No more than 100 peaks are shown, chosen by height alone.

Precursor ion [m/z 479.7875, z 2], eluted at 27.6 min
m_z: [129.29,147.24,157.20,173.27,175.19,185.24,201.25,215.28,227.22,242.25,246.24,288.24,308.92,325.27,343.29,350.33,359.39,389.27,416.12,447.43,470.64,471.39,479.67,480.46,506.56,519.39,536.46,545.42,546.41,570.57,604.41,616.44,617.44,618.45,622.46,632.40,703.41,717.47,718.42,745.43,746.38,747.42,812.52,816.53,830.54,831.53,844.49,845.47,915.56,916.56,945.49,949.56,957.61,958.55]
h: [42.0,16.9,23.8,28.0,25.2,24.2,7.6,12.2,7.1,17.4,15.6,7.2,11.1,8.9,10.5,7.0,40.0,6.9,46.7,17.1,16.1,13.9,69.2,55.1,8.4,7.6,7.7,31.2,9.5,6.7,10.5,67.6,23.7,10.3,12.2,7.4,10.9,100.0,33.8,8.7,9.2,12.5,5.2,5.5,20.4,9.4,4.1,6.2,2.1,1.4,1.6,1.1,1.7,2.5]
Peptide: QLTEKLAR
Confidence: very high
PTMs: none
Elemental formula: C41H75N13O13
Mass error: -0.3 ppm
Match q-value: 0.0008
Taxon: Homo sapiens
Observed mass: 957.560 Da
Residues whose order the peaks leave open: E4-L6
Assignments: [(157.20, "y1-H2O"), (175.19, "y1"), (242.25, "b2"), (246.24, "y2"), (308.92, "y5 2+"), (325.27, "b3-H2O"), (343.29, "b3"), (350.33, "y6-H2O 2+"), (359.39, "y3 or y6 2+"), (416.12, "y7 2+"), (616.44, "y5"), (617.44, "y5 iso1"), (717.47, "y6"), (718.42, "y6 iso1"), (812.52, "y7-H2O"), (830.54, "y7"), (831.53, "y7 iso1")]

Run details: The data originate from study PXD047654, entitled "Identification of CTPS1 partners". organism=Homo sapiens. Digested with trypsin. Setup: Orbitrap Fusion, HCD. MS2 resolution: low (0.5 m/z tolerance).